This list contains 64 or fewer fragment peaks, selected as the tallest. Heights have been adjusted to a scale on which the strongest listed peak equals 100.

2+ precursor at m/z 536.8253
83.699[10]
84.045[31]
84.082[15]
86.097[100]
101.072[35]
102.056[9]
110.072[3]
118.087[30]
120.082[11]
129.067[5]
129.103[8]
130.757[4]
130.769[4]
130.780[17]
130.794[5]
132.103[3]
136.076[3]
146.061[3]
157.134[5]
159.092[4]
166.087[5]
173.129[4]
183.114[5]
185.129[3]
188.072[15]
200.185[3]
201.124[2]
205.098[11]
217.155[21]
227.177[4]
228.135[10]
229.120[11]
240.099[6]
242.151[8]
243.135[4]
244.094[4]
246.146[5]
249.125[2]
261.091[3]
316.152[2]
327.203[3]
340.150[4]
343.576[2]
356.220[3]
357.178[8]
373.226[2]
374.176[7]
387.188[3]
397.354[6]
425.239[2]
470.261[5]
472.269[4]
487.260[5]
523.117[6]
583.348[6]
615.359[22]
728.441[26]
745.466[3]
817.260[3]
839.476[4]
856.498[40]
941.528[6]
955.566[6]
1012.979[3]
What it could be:
#1 KIMELLQVV: 0.99
Elemental formula: C49H89N11O13S; Monoisotopic mass: 1071.6362 Da; Error: -0.1 ppm; Bond coverage: 5 of 8; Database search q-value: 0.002
Fragment assignments: {"y1": 118.087, "y2": 217.155, "b3": 373.226, "b5": 615.359, "b6": 728.441, "b7": 856.498, "b8": 955.566, "y3-H2O": 327.203, "b7-NH3": 839.476, "internal LL": 227.177, "internal QV": 228.135, "internal LQ": 242.151, "internal EL": 243.135, "internal ME": 261.091, "internal ELL": 356.220, "internal IME": 374.176, "internal IMEL": 487.260, "immonium E-H2O": 84.045, "immonium K-NH3": 84.082, "immonium L/I": 86.097, "immonium Q": 101.072, "immonium E": 102.056}

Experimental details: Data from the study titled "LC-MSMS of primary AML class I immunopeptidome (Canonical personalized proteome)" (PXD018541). The sample was obtained from Homo sapiens. About 98 million thawed leukemic blasts were snap-frozen. MHC class I peptides were immunopurified and analysed by label-free LC-MS/MS on a Q Exactive HF, mostly in two technical replicates per sample. Conditions of this sample: material: leukemic blasts; clinical group: acute myeloid leukemia; extract: MHC class I peptides. Note that the peptides were measured with no protease digestion. For these measurements the instrument was Q Exactive HF.